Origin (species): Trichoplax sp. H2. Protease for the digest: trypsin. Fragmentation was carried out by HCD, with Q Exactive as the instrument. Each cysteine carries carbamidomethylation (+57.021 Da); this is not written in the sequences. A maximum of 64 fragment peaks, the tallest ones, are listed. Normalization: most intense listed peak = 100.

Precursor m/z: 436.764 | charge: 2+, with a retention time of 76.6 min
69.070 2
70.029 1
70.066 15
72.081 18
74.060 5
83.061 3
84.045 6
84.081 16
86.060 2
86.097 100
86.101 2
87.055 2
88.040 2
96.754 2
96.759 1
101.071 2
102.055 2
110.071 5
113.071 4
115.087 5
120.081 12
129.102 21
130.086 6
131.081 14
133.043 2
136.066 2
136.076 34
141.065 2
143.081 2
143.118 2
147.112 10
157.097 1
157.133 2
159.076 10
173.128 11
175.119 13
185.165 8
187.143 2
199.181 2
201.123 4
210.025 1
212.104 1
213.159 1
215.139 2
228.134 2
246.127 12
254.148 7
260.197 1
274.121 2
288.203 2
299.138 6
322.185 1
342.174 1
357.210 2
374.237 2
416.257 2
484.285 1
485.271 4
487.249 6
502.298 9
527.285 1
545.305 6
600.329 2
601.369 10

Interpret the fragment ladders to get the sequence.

For precursor m/z 436.764 and charge 2+: neutral mass 871.513 Da.

Starting from water plus a proton (19.018), the y series reads from the C-terminus:
y1 147.112: +128.094 = K
y2 260.197: +113.085 = L/I
y3 374.237: +114.040 = N
y4 502.298: +128.061 = Q
y5 601.369: +99.071 = V
Last y ion to MH+: 271.15 = residues not identified by this step

Together the steps give <gap 271.15>VQNLK, with each open stretch written as its mass. Any L could be I.

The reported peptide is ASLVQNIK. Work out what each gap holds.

271.15: ASL, 271.153 by calculation
Peptide mass: 871.513 Da (calculated).

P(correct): 99%
What each peak is:
Imm-V	72.08
Imm-Q-NH3	84.05
Imm-K-NH3	84.08
Imm-L/I	86.10
Imm-N	87.06
Imm-Q	101.07
y1-H2O	129.10
y1-NH3	130.09
a2	131.08
b2-H2O	141.07
y1	147.11
b2	159.08
int(SL-CO)	173.13
int(LV-CO)	185.17
int(SL)	201.12
int(LV)	213.16
int(VQ)	228.13
b3-H2O	254.15
y2	260.20
int(VQN)	342.17
y3-NH3	357.21
y3	374.24
y4-H2O	484.29
y4-NH3	485.27
y4	502.30
y5	601.37